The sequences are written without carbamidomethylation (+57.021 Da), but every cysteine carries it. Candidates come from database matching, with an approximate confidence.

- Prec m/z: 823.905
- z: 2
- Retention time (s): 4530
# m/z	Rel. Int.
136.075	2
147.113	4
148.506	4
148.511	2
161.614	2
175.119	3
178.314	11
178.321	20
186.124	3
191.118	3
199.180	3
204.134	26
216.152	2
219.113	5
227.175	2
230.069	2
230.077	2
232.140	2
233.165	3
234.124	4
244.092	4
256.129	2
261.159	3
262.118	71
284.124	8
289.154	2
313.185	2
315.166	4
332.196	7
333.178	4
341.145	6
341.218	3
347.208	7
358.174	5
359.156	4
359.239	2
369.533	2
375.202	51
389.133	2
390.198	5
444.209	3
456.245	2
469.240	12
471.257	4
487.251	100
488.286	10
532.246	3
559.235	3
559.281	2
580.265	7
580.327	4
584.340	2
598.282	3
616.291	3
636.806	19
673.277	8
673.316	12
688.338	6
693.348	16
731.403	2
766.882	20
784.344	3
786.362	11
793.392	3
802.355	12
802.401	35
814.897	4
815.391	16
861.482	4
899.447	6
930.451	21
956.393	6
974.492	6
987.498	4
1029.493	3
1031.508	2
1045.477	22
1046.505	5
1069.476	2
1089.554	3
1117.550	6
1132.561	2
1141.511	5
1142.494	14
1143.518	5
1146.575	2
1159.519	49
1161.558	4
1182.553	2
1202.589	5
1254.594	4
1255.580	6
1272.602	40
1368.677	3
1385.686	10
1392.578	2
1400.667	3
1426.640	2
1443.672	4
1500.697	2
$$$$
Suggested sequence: [+43.0058]-AFLLNDKEGEPGEGK
How sure: 85%
Alternative assignments: other (confidence 15%)
Modified residues: carbamylation on the N-terminus; Molecular formula: C71H111N19O26; Calculated mass: 1645.7948 Da; Bond coverage: 14 of 14; Order not fixed by the main ion series: none
Identified fragments:
147.11: y1
186.12: y2-H2O
199.18: internal LL-CO
204.13: y2
227.18: internal LL
230.08: internal ND
233.17: internal FL-CO
234.12: a2
244.09: internal GEG
261.16: internal FL
262.12: b2
284.12: internal GEP
315.17: y3-H2O
333.18: y3
341.15: internal GEPG
341.22: internal LLN
347.21: a3
358.17: internal NDK
375.20: b3
390.20: y4
444.21: internal KEGE
456.25: internal LLND
469.24: y5-H2O
471.26: internal LNDK
487.25: y5
488.29: b4
580.27: y11++
598.28: y6-H2O
616.29: y6
636.81: y12++
673.32: y7
693.35: y13++
766.88: y14++
784.34: y8-H2O
802.36: y8
814.90: p-H2O++
815.39: p-NH3++
930.45: y9
974.49: b8
1031.51: b9
1045.48: y10
1141.51: y11-H2O
1142.49: y11-NH3
1159.52: y11
1254.59: y12-H2O
1255.58: y12-NH3
1272.60: y12
1385.69: y13
1426.64: b13-NH3
1443.67: b13
1500.70: b14

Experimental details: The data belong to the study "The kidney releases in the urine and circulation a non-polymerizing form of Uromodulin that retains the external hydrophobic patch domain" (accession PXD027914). The enzyme used for digestion was trypsin. How were the ions fragmented? By HCD.